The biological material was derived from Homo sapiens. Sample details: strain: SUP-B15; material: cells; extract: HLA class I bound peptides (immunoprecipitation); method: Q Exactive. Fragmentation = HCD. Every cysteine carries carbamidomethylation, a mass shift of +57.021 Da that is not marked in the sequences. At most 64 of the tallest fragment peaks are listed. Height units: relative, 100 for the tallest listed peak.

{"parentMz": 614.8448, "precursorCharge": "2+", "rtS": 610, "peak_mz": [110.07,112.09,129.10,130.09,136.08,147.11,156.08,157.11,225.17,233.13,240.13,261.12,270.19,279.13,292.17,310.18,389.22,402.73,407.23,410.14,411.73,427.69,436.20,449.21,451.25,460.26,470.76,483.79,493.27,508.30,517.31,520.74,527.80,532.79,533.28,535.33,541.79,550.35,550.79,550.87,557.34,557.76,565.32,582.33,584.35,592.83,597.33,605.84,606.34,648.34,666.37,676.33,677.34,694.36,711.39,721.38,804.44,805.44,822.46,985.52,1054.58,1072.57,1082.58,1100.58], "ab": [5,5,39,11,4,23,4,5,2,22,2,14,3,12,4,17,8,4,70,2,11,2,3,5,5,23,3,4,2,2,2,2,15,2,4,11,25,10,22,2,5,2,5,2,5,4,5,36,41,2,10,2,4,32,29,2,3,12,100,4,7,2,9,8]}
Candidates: no peptide assigned